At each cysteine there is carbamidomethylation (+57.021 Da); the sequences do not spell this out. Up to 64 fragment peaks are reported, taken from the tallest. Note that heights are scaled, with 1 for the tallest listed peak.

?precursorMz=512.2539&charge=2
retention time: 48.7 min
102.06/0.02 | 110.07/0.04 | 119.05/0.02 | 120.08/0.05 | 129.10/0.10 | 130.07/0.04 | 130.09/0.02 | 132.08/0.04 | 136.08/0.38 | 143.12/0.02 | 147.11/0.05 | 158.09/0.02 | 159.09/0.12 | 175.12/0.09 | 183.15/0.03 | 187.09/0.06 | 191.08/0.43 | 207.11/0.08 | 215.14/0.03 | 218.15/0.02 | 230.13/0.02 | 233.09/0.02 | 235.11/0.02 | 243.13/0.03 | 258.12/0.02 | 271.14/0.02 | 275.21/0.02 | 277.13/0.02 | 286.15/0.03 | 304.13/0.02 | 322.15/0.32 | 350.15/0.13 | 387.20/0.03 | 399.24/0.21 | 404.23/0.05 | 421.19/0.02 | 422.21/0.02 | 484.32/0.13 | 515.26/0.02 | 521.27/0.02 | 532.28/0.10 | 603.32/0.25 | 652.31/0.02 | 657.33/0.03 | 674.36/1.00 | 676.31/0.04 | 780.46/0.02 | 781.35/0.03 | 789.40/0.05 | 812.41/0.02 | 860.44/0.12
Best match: YWAAQTQR
Confidence: 0.99
Modifications: none; Monoisotopic mass: 1022.4934 Da; Mass error: -0.1 ppm; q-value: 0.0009
What each peak is: 674.36 is y6; 136.08 is Imm-Y; 322.15 is a2; 603.32 is y5; 350.15 is b2; 159.09 is Imm-W; 860.44 is y7; 532.28 is y4; 175.12 is y1; 404.23 is y3; 657.33 is y6-NH3; 387.20 is y3-NH3; 286.15 is y2-NH3; 230.13 is internal WA-CO; 515.26 is y4-NH3; 421.19 is b3; 422.21 is y7-NH3²⁺; 158.09 is y1-NH3; 258.12 is internal WA; 271.14 is internal AAQ

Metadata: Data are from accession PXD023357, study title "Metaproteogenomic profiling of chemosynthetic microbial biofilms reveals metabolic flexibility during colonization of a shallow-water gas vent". Sample details: organism: microbial mat metagenome (Epsilon- and Gammaproteobacteria); material: filamentous microbial biofilm; setting: shallow-water marine gas vent, about 3 m depth; extract: total protein, Laemmli buffer and urea, in-gel trypsin digest; method: label-free nanoLC-MS/MS, C18, Q Exactive HF, data-dependent acquisition. The protein sample was treated with trypsin for digestion.